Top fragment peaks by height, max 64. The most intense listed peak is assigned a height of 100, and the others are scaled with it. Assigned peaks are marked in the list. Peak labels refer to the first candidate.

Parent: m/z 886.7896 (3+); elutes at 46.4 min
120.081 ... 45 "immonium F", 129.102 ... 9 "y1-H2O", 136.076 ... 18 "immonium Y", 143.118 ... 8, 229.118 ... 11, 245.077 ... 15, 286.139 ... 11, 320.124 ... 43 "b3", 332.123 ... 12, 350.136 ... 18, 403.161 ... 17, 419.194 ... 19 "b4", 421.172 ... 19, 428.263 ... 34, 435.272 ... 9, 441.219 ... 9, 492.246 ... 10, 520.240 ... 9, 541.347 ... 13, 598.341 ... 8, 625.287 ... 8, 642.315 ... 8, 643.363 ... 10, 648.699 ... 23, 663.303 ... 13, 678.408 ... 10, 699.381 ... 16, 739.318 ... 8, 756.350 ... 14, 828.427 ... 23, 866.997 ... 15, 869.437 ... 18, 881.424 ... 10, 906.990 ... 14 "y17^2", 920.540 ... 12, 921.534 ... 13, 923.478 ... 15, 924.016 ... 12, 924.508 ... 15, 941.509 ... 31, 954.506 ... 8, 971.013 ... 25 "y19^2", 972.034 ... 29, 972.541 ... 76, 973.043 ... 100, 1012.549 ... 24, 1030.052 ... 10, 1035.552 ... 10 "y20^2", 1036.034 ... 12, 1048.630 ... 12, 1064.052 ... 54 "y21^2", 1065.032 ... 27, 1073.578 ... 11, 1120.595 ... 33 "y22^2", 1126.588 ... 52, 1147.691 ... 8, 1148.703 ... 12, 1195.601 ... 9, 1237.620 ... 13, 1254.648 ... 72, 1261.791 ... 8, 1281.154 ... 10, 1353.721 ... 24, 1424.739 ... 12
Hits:
* DGFVLGEGAGALVLEEYEHAVARGAK 0.60
* something else 0.40
Neutral mass: 2657.347 Da
Probable co-eluting peptide: EGYAVQNALETYFLR, 2+, precursor 887.45. Ions: b3 350.136, b4 421.172, y3 435.272, b5 520.240, y4 598.341, y6 828.427, y7 941.509, y8 1012.549, y10 1254.648, y11 1353.721

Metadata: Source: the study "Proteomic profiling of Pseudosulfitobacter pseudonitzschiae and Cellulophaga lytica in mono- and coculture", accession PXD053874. Species in the dataset: Cellulophaga lytica and Pseudosulfitobacter pseudonitzschiae. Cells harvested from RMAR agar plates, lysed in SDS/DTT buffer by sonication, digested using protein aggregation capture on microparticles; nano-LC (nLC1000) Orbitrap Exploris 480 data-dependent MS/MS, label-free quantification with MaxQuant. enzyme=trypsin. Tandem mass spectra were obtained on Orbitrap Exploris 480 by means of HCD fragmentation.